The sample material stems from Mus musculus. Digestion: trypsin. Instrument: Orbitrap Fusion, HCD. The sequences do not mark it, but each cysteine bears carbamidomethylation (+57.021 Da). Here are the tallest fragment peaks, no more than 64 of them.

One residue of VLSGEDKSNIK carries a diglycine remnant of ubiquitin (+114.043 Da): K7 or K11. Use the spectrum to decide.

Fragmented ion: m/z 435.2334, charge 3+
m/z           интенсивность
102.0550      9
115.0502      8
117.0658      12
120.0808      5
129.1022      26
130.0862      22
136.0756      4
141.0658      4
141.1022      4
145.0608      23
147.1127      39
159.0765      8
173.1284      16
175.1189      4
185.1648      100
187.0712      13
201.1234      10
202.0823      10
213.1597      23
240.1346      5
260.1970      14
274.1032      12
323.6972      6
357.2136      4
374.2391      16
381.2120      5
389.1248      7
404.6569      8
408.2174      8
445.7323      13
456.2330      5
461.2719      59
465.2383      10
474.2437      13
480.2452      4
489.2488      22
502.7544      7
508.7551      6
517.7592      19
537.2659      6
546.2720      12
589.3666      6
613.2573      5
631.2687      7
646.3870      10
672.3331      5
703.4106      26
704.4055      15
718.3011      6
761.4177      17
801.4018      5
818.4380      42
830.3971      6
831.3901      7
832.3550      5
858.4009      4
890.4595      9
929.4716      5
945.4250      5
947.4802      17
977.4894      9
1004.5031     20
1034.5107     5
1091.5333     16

With the modification at K7, the peptide reads VLSGEDK[GG]SNIK. Agreement with y1 at 147.1127, y2 at 260.1970 and y4 at 461.2719 is found for K7 but not for K11.

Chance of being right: 0.99
Peaks accounted for: 185.1648 (a2), 461.2719 (y4), 818.4380 (y6), 147.1127 (y1), 703.4106 (y5), 129.1022 (y1-H2O), 145.0608 (int SG), 213.1597 (b2), 130.0862 (y1-NH3), 1004.5031 (y8), 947.4802 (y7), 1091.5333 (y9), 173.1284 (int LS-CO), 374.2391 (y3), 260.1970 (y2), 474.2437 (y7²⁺), 187.0712 (int GE), 274.1032 (int SGE), 546.2720 (y9²⁺), 117.0658 (int SG-CO), 465.2383 (y7-H2O²⁺), 202.0823 (int SN), 201.1234 (int LS), 102.0550 (Imm-E), 159.0765 (int GE-CO), 502.7544 (y8²⁺), 537.2659 (y9-H2O²⁺), 929.4716 (y7-H2O), 357.2136 (b4)